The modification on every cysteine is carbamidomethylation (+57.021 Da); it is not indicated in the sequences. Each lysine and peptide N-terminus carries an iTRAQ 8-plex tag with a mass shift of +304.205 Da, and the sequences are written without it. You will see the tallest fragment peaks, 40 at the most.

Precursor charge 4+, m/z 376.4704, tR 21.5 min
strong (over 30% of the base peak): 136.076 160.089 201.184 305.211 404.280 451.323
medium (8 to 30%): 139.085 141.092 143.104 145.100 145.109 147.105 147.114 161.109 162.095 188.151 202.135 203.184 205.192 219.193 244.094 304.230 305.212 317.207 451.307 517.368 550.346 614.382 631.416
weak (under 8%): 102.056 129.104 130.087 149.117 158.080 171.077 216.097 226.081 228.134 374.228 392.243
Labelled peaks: 451.323: y1 +K | 614.382: y2 +Y | 404.280: b1 +V | 517.368: b2 +I | 631.416: b3 +N | 102.056: immonium E | 136.076: immonium Y | 305.212: cleaved tag
Best candidate: VINEEYK 0.99
Mods: only the fixed ones; Monoisotopic mass: 1501.8602 Da; Error: -5.1 ppm; Backbone bonds with an ion: 5 of 6; Measured neutral mass: 1501.852 Da; Order not fixed by the main ion series: none

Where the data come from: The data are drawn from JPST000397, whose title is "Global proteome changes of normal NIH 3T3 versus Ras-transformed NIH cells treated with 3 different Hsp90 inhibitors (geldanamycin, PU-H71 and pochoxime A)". The sample comes from Mus musculus. Experimental condition: material: cultured fibroblast cells; time: 24 h treatment; medium: DMEM with 10% fetal bovine serum; mixed in run: normal NIH-3T3 and Ras-transformed NIH-3T3 cells treated with vehicle (DMSO), geldanamycin, PU-H71 or pochoxime A. Protein digestion was performed with trypsin. Instrument used: TripleTOF 5600.